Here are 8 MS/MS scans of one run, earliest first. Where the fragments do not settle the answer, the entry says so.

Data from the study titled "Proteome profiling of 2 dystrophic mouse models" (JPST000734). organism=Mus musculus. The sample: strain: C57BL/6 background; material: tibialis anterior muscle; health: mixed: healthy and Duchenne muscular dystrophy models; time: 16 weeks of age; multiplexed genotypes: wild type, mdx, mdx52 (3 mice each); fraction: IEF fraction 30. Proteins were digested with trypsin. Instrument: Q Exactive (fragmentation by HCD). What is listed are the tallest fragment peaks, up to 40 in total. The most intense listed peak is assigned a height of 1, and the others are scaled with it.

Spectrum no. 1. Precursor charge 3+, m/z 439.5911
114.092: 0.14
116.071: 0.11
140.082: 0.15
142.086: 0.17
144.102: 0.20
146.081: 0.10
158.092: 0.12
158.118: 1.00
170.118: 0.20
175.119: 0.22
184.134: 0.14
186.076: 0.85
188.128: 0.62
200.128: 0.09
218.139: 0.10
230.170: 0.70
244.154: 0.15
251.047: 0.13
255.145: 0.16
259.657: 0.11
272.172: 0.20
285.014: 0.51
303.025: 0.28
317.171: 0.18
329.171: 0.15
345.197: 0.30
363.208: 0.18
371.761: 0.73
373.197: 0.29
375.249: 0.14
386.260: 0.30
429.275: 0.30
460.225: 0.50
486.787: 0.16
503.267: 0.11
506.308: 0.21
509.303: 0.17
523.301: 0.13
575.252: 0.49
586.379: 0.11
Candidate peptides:
1. [TMT6plex]-DN[Deamidated]DIK[TMT6plex]PR: 0.99
Matched intensity: 38%; Protein's organism: Mus musculus; Observed mass: 1315.751 Da; Residues the ladder does not order: I4-K5
Annotated peaks: 158.09 = y1-NH3, 175.12 = y1, 230.17 = cleaved tag, 255.15 = y2-NH3, 272.17 = y2, 345.20 = b1, 371.76 = y4^2, 429.28 = y5^2, 460.23 = b2, 486.79 = y6^2, 523.30 = b5^2, 575.25 = b3, 586.38 = internal-DIK[TMT6plex]

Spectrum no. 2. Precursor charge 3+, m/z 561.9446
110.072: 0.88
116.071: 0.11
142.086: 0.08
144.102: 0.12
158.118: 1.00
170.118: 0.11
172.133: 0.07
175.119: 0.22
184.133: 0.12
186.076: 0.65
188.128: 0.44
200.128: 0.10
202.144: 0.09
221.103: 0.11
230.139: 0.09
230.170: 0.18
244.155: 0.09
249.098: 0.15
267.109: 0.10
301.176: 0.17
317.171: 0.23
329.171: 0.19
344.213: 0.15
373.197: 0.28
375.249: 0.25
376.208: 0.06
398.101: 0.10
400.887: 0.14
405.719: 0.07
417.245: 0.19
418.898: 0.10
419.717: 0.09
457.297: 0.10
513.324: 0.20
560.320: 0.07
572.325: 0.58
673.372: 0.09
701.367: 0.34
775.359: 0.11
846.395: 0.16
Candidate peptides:
1. [TMT6plex]-NIDEHANEDVE[Methyl]R: 0.85
2. something unlisted: 0.15
Matched intensity: 37%; Protein's organism: Mus musculus; Observed mass: 1682.812 Da; Residues the ladder does not order: N7-D9, V10-E11
Annotated peaks: 110.07 = Imm-H, 175.12 = y1, 230.17 = cleaved tag, 344.21 = b1, 417.25 = y3, 419.72 = b5^2, 457.30 = b2, 572.33 = b3, 673.37 = a4, 701.37 = b4, 775.36 = y6, 846.40 = y7

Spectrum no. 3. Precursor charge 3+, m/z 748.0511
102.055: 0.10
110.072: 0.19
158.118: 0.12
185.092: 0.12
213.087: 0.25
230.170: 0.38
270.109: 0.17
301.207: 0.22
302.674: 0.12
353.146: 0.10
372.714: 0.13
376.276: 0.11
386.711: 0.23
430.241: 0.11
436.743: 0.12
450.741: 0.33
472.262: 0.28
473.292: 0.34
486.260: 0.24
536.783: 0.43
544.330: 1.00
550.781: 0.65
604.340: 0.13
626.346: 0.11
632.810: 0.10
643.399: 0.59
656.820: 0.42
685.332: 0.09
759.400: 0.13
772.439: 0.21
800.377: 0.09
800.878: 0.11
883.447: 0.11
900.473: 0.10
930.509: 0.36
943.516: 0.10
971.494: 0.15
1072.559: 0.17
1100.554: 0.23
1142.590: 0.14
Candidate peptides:
1. [TMT6plex]-QREEQAEPDGTEVAD[Dehydrated]K[TMT6plex]: 0.90
Matched intensity: 73%; Observed mass: 2241.131 Da; Residues the ladder does not order: Q1-E4, P8-D9
Annotated peaks: 102.06 = Imm-E, 185.09 = internal-PD-CO, 213.09 = internal-PD, 230.17 = cleaved tag, 270.11 = internal-PDG, 376.28 = y1, 386.71 = b4^2, 450.74 = b5^2, 473.29 = y2, 486.26 = b6^2, 544.33 = y3, 550.78 = b7^2, 626.35 = b3-NH3, 643.40 = y4, 656.82 = b9^2, 685.33 = b10^2, 772.44 = y5, 800.38 = b12^2, 800.88 = b12^2 M+1, 883.45 = b5-NH3, 900.47 = b5, 930.51 = y7, 1072.56 = a7, 1100.55 = b7, 1142.59 = y9

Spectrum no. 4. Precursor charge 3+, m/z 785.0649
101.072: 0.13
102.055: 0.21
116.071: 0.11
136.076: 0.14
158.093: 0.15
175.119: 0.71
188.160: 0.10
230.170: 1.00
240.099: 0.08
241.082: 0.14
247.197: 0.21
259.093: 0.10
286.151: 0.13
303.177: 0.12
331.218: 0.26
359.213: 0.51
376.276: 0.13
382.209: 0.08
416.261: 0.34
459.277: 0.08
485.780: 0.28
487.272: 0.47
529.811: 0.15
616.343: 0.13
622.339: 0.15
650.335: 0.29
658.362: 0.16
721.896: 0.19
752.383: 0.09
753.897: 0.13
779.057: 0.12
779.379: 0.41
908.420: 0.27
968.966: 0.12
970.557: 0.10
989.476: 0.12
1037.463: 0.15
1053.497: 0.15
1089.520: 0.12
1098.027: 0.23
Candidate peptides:
1. [TMT6plex]-QYEYHMQLEERAEQIR selected as M+1: 0.35
2. something unlisted: 0.65
Observed mass: 2352.173 Da (M+1 peak)
Annotated peaks: 101.07 = Imm-Q, 102.06 = Imm-E, 136.08 = Imm-Y, 158.09 = y1-NH3, 175.12 = y1, 230.17 = cleaved tag, 416.26 = y3, 616.34 = y5, 622.34 = a3, 650.34 = b3, 779.06 = prec-NH3^3, 1089.52 = b15^2

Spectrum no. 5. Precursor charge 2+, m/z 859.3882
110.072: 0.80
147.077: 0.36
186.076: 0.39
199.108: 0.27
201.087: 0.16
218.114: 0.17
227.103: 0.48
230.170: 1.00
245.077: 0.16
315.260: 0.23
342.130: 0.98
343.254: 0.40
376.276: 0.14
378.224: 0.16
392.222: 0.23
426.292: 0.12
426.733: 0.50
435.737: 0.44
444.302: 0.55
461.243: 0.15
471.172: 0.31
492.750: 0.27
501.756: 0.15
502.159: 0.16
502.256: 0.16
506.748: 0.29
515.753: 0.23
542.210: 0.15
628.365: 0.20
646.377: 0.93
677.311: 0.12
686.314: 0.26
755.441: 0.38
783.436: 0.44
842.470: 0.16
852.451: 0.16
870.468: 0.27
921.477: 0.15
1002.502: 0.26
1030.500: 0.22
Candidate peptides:
1. [TMT6plex]-LTW[Oxidation]HSC[Carbamidomethyl]PEDEAQ: 0.75
2. something unlisted: 0.25
Observed mass: 1716.762 Da
Annotated peaks: 110.07 = Imm-H, 147.08 = y1, 199.11 = internal-PE-CO, 201.09 = y2-NH3, 218.11 = y2, 227.10 = internal-PE, 230.17 = cleaved tag, 245.08 = internal-ED, 315.26 = a1, 342.13 = internal-PED, 343.25 = b1, 426.29 = b2-H2O, 444.30 = b2, 471.17 = internal-PEDE, 502.16 = internal-C[Carbamidomethyl]PED, 506.75 = b6-H2O^2, 515.75 = b6^2, 542.21 = internal-PEDEA, 628.37 = b3-H2O, 646.38 = b3, 677.31 = b9-H2O^2, 686.31 = b9^2, 755.44 = a4, 783.44 = b4, 842.47 = a5, 852.45 = b5-H2O, 870.47 = b5, 1002.50 = a6, 1030.50 = b6

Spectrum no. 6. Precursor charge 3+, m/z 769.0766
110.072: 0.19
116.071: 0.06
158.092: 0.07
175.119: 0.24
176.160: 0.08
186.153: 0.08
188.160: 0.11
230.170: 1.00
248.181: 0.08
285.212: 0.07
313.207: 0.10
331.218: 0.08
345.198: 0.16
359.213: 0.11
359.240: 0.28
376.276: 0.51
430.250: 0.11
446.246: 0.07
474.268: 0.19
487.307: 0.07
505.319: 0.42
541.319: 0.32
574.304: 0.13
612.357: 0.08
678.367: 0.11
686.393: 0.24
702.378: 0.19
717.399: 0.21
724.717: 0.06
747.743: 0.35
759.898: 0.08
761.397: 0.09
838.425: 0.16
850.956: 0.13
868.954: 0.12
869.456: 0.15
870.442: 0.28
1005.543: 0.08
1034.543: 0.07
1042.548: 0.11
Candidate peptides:
1. [TMT6plex]-M[Oxidation]LDAE[Methyl]DIVNTARPDEK[TMT6plex]: 0.30
2. [TMT6plex]-M[Oxidation]LDAED[Methyl]IVNTARPDEK[TMT6plex]: 0.05
3. something unlisted: 0.65
Localization is not certain.
Observed mass: 2304.208 Da
Annotated peaks, assuming the first: 230.17 = cleaved tag, 376.28 = y1, 487.31 = y2-H2O, 505.32 = y2, 541.32 = b3-CH4SO, 612.36 = b4-CH4SO, 686.39 = y10^2, 717.40 = y4, 747.74 = prec-CH4SO^3, 850.96 = y13^2, 870.44 = b6-CH4SO

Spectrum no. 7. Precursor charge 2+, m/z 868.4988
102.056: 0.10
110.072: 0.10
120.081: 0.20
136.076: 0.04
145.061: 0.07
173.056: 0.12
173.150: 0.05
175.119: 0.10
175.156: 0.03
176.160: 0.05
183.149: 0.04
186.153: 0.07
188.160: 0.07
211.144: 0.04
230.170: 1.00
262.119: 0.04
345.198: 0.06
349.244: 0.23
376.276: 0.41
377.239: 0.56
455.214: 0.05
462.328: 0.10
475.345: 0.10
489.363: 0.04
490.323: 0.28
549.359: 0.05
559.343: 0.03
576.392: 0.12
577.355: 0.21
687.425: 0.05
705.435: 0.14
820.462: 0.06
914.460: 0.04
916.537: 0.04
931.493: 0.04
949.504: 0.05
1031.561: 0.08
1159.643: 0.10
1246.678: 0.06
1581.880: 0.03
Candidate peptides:
1. [TMT6plex]-FISPLEDQ[Deamidated]TVK[TMT6plex]: 0.99
Matched intensity: 82%; Protein's organism: Mus musculus; Observed mass: 1734.983 Da; Residues the ladder does not order: P4-L5
Annotated peaks: 102.06 = Imm-E, 120.08 = Imm-F, 183.15 = internal-PL-CO, 211.14 = internal-PL, 230.17 = cleaved tag, 349.24 = a1, 376.28 = y1, 377.24 = b1, 455.21 = internal-PLED, 462.33 = a2, 475.35 = y2, 490.32 = b2, 549.36 = a3, 559.34 = b3-H2O, 576.39 = y3, 577.36 = b3, 687.43 = y4-H2O, 705.44 = y4, 820.46 = y5, 916.54 = b6, 931.49 = y6-H2O, 949.50 = y6, 1031.56 = b7, 1159.64 = y8, 1246.68 = y9

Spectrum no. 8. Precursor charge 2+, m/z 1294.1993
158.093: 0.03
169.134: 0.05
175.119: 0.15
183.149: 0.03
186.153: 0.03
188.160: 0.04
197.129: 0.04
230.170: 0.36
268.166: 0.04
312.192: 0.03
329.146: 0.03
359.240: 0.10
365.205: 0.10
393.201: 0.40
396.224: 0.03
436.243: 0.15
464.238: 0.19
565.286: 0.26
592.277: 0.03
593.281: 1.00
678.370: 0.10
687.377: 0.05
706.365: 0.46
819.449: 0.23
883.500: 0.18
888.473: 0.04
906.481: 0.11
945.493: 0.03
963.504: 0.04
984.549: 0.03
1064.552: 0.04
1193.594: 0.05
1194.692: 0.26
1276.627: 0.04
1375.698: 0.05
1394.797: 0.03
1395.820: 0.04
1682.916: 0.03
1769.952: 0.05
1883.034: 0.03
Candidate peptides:
1. [TMT6plex]-M[Dioxidation]AEILSGTETVPLTPVAQEALR: 0.90
Matched intensity: 94%; Protein's organism: Mus musculus; Observed mass: 2586.384 Da; Residues the ladder does not order: T10-V11, P12-L13, P15-V16, A17-E19, A20-L21
Annotated peaks: 158.09 = y1-NH3, 169.13 = internal-VP-CO, 175.12 = y1, 197.13 = internal-VP, 230.17 = cleaved tag, 268.17 = internal-PVA, 312.19 = internal-PLT, 329.15 = internal-AQE, 359.24 = y3, 365.21 = a1, 393.20 = b1, 396.22 = internal-PVAQ, 436.24 = a2, 464.24 = b2, 565.29 = a3, 593.28 = b3, 678.37 = a4, 687.38 = y6, 706.37 = b4, 819.45 = b5, 883.50 = y8, 888.47 = b6-H2O, 906.48 = b6, 945.49 = b7-H2O, 963.50 = b7, 984.55 = y9, 1064.55 = b8, 1193.59 = b9, 1194.69 = y11, 1276.63 = b10-H2O, 1375.70 = b11-H2O, 1394.80 = y13